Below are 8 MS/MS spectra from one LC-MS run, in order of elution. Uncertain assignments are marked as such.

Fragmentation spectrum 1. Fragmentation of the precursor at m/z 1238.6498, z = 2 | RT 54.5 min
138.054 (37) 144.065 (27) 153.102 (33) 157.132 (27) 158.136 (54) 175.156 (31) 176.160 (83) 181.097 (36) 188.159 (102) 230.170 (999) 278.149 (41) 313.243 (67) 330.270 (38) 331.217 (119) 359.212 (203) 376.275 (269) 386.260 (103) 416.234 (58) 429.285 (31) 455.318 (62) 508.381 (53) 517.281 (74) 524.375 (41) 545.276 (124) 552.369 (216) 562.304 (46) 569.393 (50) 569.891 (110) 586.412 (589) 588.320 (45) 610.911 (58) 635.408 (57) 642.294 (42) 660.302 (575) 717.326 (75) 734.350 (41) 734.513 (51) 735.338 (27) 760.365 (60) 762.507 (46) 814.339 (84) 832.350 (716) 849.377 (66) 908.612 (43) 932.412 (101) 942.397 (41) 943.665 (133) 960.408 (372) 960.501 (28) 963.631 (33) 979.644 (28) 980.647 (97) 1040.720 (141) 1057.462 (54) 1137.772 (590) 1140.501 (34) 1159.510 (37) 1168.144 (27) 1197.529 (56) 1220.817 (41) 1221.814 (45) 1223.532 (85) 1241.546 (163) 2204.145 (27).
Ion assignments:
376.275	y1 +K(tmt)
586.412	y3 +PL
943.665	y4 +K(tmt)
1040.720	y5 +P
1137.772	y6 +P
359.212	b1 +(tmt)-E
416.234	b2 +G
545.276	b3 +E
660.302	b4 +D
717.326	b5 +G
832.350	b6 +D
960.408	b7 +Q
1057.462	b8 +P
1220.817	y7-H3PO4
642.294	b4-H2O
814.339	b6-H2O
942.397	b7-H2O
1140.501	b9-H2O
1241.546	b10-H3PO4
331.217	a1
517.281	a3
932.412	a7
455.318	internal PK(tmt)
552.369	internal PPK(tmt)
762.507	internal PPK(tmt)PL
230.170	intact tag
1221.814	y7-H3PO4 M+1
Call: (tmt)-EGEDGDQPTT(ph)PPK(tmt)PLK(tmt) (prob. 98%)
Share of listed intensity explained: 76%; Backbone bonds with an ion: 13 of 15

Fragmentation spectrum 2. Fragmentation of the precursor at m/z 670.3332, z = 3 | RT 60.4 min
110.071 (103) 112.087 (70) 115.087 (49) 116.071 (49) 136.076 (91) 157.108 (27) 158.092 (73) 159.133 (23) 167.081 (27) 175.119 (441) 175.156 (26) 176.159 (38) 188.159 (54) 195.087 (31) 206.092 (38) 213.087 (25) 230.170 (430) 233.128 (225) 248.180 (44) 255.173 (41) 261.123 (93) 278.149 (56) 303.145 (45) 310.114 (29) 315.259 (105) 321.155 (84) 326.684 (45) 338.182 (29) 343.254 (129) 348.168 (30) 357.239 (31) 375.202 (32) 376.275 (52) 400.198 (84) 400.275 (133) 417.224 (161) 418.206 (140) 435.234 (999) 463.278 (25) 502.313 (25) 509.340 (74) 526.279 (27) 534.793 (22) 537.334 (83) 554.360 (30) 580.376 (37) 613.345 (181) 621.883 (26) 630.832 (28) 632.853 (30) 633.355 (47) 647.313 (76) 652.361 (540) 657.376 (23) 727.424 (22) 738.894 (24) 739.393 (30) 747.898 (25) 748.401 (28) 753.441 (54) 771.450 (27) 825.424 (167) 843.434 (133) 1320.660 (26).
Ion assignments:
175.119	y1 +R
338.182	y2 +Y
435.234	y3 +P
647.313	y5 +PD
343.254	b1 +(tmt)-L
400.275	b2 +G
537.334	b3 +H
652.361	b4 +D
326.684	b4^2
534.793	b7^2 +PYR
157.108	y1-H2O
158.092	y1-NH3
321.155	y2-NH3
417.224	y3-H2O
418.206	y3-NH3
843.434	y7-H3PO4
526.279	b7-NH3^2
632.853	b9-H3PO4^2
738.894	b11-H3PO4^2
315.259	a1
509.340	a3
195.087	internal GH
213.087	internal DP
233.128	internal PY-CO
261.123	internal PY
310.114	internal GHD
110.071	imm H
112.087	imm R-NH3
136.076	imm Y
230.170	intact tag
739.393	b11-H3PO4^2 M+1
Call: (tmt)-LGHDPYRLT(ph)PDPYR (prob. 99%)
Share of listed intensity explained: 75%; Backbone bonds with an ion: 9 of 13

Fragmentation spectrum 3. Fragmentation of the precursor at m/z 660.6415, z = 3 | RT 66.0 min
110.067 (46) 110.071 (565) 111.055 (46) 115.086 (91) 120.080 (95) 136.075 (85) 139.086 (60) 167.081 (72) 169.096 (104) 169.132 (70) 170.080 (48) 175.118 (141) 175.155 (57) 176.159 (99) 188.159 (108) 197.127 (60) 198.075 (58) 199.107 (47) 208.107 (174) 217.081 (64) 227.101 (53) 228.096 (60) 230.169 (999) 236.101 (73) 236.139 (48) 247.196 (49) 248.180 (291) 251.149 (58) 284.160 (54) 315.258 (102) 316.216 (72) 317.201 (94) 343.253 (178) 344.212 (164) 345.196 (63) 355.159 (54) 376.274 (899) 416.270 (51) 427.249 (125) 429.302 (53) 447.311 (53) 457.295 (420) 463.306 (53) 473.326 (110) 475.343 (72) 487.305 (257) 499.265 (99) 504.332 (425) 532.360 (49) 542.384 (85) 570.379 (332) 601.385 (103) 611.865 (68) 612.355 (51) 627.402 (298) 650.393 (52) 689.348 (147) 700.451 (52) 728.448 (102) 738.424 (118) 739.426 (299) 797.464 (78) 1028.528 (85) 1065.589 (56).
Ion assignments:
376.274	y1 +K(tmt)
504.332	y2 +Q
601.385	y3 +P
343.253	b1 +(tmt)-L
457.295	b2 +N
570.379	b3 +L
627.402	b4 +G
728.448	b5 +T
487.305	y2-NH3
315.258	a1
429.302	a2
542.384	a3
700.451	a5
230.169	intact tag
Call: (tmt)-LNLGTDSDS(ph)S(ph)PQK(tmt) (prob. 40%); or (tmt)-LNLGTDS(ph)DSS(ph)PQK(tmt) (prob. 35%); or (tmt)-LNLGTDS(ph)DS(ph)SPQK(tmt) (prob. 20%)

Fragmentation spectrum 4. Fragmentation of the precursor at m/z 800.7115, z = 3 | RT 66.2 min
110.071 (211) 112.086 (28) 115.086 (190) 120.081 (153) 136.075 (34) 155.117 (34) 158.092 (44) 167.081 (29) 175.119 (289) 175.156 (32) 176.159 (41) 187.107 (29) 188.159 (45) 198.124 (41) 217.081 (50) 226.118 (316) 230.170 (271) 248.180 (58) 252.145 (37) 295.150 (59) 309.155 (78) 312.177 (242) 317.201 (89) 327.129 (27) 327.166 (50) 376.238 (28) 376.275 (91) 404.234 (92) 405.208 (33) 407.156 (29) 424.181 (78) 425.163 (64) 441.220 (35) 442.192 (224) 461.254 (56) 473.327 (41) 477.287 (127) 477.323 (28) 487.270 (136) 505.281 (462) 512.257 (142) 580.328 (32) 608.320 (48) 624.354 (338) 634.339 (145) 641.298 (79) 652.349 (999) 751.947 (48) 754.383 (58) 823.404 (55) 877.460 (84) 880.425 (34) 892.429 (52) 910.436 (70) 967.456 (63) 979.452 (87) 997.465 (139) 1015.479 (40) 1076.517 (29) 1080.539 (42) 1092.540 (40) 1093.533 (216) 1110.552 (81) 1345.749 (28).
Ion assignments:
175.119	y1 +R
312.177	y2 +H
441.220	y3 +E
512.257	y4 +A
641.298	y5 +E
754.383	y6 +L
317.201	b1 +(tmt)-S
404.234	b2 +S
505.281	b3 +T
652.349	b4 +F
877.460	b6 +PQ
1093.533	b8 +TD
158.092	y1-NH3
295.150	y2-NH3
823.404	y7-H3PO4
910.436	y8-H3PO4
997.465	y9-H3PO4
1110.552	y10-H3PO4
487.270	b3-H2O
634.339	b4-H2O
1076.517	b8-NH3
376.238	a2
477.287	a3
624.354	a4
198.124	internal PQ-CO
217.081	internal TD
226.118	internal PQ
309.155	internal PQT-H2O
327.166	internal PQT
442.192	internal PQTD
110.071	imm H
112.086	imm R-NH3
120.081	imm F
230.170	intact tag
Call: (tmt)-SSTFPQTDVLSSS(ph)LEAEHR (prob. 85%); or (tmt)-SSTFPQTDVLSS(ph)SLEAEHR (prob. 10%)
Share of listed intensity explained: 79%; Backbone bonds with an ion: 12 of 18

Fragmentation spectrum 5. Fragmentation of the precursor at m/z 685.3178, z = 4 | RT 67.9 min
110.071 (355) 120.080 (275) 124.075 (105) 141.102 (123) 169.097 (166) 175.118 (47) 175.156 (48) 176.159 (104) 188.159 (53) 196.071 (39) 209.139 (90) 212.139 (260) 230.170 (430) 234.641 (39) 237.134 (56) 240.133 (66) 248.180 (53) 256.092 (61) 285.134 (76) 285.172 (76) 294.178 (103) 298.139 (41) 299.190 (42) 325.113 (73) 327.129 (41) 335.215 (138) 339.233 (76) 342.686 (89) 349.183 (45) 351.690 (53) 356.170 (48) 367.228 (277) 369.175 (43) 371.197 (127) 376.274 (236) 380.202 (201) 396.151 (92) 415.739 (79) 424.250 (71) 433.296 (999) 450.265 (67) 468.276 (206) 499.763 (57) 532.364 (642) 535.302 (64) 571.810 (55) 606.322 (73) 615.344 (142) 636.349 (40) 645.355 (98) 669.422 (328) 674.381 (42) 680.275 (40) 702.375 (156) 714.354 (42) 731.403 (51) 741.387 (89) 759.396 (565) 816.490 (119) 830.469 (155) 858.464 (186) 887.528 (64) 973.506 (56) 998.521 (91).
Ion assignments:
376.274	y1 +K(tmt)
433.296	y2 +G
532.364	y3 +V
669.422	y4 +H
335.215	y4^2
816.490	y5 +F
887.528	y6 +A
367.228	b1 +(tmt)-H
468.276	b2 +T
234.641	b2^2
615.344	b3 +F
702.375	b4 +S
351.690	b4^2
759.396	b5 +G
380.202	b5^2
858.464	b6 +V
571.810	y9-H3PO4^2
450.265	b2-H2O
342.686	b4-H2O^2
741.387	b5-H2O
371.197	b5-H2O^2
998.521	b8-H3PO4
499.763	b8-H3PO4^2
339.233	a1
674.381	a4
731.403	a5
830.469	a6
209.139	internal HV-CO
237.134	internal HV
285.134	internal FH
356.170	internal AFH
110.071	imm H
120.080	imm F
230.170	intact tag
Call: (tmt)-HTFSGVAS(ph)VESSS(ph)GEAFHVGK(tmt) (prob. 55%); or (tmt)-HTFSGVAS(ph)VES(ph)SSGEAFHVGK(tmt) (prob. 15%); or (tmt)-HTFSGVAS(ph)VESS(ph)SGEAFHVGK(tmt) (prob. 10%); or (tmt)-HTFSGVASVESS(ph)S(ph)GEAFHVGK(tmt) (prob. 10%)

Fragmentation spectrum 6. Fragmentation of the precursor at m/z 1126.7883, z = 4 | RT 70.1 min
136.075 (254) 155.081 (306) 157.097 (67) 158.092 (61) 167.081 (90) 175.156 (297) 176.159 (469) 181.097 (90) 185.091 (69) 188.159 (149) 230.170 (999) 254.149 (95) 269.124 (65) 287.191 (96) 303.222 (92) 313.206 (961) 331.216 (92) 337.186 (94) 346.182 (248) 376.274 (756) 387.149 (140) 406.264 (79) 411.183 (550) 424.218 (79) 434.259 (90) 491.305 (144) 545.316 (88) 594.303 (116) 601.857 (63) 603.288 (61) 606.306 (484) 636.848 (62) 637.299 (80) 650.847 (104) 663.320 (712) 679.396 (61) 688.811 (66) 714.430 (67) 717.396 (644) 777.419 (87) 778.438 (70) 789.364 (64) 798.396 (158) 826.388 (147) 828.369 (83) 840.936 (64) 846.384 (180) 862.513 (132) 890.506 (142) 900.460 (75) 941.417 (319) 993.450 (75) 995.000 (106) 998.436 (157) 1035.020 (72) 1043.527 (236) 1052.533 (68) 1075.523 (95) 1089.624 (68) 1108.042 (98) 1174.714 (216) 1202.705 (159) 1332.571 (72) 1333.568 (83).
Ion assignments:
376.274	y1 +K(tmt)
491.305	y2 +D
717.396	y4 +PE
998.436	y6 +NS(ph)
1333.568	y21^2
411.183	b1 +(tmt)-T(ph)
594.303	b8^2
650.847	b9^2 +I
777.419	b12^2 +PGV
900.460	y6-H3PO4
1075.523	y17-H3PO4^2
778.438	b5-H3PO4
1089.624	b8-H3PO4
545.316	b8-H3PO4^2
1202.705	b9-H3PO4
601.857	b9-H3PO4^2
254.149	internal PGV
387.149	internal PSSD
230.170	intact tag
Call: (tmt)-T(ph)PPRDLPTIPGVTSPSSDEPPM(ox)EASQSHLRNS(ph)PEDK(tmt) (prob. 85%)
Share of listed intensity explained: 37%; Backbone bonds with an ion: 9 of 35

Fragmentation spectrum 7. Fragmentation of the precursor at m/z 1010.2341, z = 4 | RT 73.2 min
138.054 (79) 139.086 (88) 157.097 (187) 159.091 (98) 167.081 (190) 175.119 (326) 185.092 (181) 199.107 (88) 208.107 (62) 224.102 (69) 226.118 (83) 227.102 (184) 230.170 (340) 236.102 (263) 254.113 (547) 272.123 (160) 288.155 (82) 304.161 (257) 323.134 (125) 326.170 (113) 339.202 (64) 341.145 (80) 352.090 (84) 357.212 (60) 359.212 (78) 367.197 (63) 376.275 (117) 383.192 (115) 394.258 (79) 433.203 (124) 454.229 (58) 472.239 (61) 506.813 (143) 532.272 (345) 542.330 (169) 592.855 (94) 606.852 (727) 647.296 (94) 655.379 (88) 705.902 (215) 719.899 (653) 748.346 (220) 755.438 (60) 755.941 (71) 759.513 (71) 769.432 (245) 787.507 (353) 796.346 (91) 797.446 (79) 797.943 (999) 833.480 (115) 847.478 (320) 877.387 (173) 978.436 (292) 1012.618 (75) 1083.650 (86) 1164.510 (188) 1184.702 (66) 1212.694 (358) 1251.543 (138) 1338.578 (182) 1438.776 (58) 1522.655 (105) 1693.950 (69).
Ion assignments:
175.119	y1 +R
304.161	y2 +E
433.203	y3 +E
532.272	y4 +V
647.296	y5 +D
748.346	y6 +T
877.387	y7 +E
978.436	y8 +T
1164.510	y9 +W
1251.543	y10 +S
1338.578	y11 +S
1522.655	y13 +PS
359.212	b1 +(tmt)-E
787.507	b3 +AK(tmt)
394.258	b3^2
1012.618	b6 +PGA
506.813	b6^2
1083.650	b7 +A
542.330	b7^2
1212.694	b8 +E
606.852	b8^2
655.379	b9^2 +P
719.899	b10^2 +E
769.432	b11^2 +V
797.943	b12^2 +G
1693.950	b13 +V
847.478	b13^2
796.346	y14-H3PO4^2
759.513	a3
1184.702	a8
157.097	internal VG
167.081	internal PS-H2O
185.092	internal PS
199.107	internal EP-CO
226.118	internal PGA
227.102	internal EP
254.113	internal AAE-H2O
272.123	internal AAE
288.155	internal SSL
326.170	internal PEV
352.090	internal PSS(ph)
383.192	internal PEVG
472.239	internal PSSLS
159.091	imm W
230.170	intact tag
Call: (tmt)-EAK(tmt)PGAAEPEVGVPSSLSPSS(ph)PSSSWTETDVEER (prob. 70%); or (tmt)-EAK(tmt)PGAAEPEVGVPSSLS(ph)PSSPSSSWTETDVEER (prob. 15%)

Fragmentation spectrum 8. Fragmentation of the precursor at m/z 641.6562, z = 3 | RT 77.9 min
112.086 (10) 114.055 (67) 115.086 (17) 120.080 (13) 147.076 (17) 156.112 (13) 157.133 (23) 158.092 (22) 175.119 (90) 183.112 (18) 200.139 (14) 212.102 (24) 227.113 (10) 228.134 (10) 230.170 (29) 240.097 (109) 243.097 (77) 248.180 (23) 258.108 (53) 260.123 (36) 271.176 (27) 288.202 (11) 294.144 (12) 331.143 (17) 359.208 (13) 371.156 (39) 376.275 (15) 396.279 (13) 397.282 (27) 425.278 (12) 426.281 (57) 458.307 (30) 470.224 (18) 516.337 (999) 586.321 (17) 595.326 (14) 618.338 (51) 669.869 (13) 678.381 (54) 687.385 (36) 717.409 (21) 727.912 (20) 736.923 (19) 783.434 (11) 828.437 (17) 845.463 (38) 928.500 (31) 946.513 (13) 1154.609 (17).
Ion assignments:
175.119	y1 +R
288.202	y2 +L
458.307	y4 +GI
618.338	y5 +C(cam)
717.409	y6 +V
359.208	y6^2
845.463	y7 +Q
946.513	y8 +T
114.055	b1 +(ac)-A
243.097	b2 +E
371.156	b3 +Q
470.224	b4 +V
158.092	y1-NH3
271.176	y2-NH3
828.437	y7-NH3
928.500	y8-H2O
586.321	y10-H3PO4^2
678.381	y12-H3PO4^2
727.912	y13-H3PO4^2
331.143	internal C(cam)GI
112.086	imm R-NH3
Call: (ac)-AEQVALS(ph)RTQVC(cam)GILR (prob. 85%); or (ac)-AEQVALSRT(ph)QVC(cam)GILR (prob. 15%)
Share of listed intensity explained: 29%; Backbone bonds with an ion: 11 of 15

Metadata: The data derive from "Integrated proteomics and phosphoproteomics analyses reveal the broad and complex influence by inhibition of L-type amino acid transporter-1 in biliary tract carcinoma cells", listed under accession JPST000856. Taxonomy: Homo sapiens. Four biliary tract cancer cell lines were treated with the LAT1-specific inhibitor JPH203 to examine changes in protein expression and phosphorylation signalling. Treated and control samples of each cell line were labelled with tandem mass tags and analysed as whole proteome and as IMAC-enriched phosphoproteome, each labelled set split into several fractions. Proteolysis was carried out with trypsin. Mass spectrometer used: Q Exactive.